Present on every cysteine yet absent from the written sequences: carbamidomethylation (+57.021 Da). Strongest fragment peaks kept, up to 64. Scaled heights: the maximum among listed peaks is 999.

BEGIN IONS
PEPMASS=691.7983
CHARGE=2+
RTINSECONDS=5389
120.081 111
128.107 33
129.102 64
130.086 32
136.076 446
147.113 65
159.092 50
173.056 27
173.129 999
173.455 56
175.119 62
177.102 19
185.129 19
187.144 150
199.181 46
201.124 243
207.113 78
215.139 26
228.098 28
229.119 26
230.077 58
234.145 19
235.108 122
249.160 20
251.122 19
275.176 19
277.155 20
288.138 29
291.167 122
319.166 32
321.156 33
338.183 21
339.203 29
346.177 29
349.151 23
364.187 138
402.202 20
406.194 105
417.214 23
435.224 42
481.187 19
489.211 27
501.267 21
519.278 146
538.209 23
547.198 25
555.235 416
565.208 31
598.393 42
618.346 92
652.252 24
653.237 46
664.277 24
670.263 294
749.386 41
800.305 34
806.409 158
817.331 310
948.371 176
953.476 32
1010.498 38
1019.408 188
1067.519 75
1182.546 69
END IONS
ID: SLYAMFN(deam)GCYR (99%)
Molecular formula: C61H87N15O18S2; Calculated monoisotopic mass: 1381.5795 Da; Matched intensity: 67%; Source protein: Endonuclease GajA/Old nuclease/RecF-like AAA domain-containing protein (HMPREF0397_1965, D5RFI0); Protein positions: 38-48; Species: Fusobacterium nucleatum; Residues whose order the peaks leave open: S1-L2, G8-C9
Ion assignments:
120.081  imm(F)
136.076  imm(Y)
173.056  N(deam)G internal
173.129  a2
175.119  y1
201.124  b2
207.113  YA-CO internal
235.108  YA internal
249.160  LY-CO internal
277.155  LY internal
321.156  y2-NH3
338.183  y2
346.177  b3-H2O
364.187  b3
417.214  b4-H2O
435.224  b4
481.187  y3-NH3
538.209  y4-NH3
555.235  y4
653.237  y5-NH3
670.263  y5
800.305  y6-NH3
817.331  y6
948.371  y7
1019.408  y8

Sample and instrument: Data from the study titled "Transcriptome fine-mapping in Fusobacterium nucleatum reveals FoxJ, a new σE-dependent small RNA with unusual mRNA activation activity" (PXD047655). Material from Fusobacterium nucleatum subsp. nucleatum ATCC 23726 was analysed. Experimental condition: strain: ATCC 23726; material: cells; genome: NZ_CP028109.1. Enzymatic digestion was performed using trypsin. Instrument and fragmentation method: Orbitrap Fusion, HCD.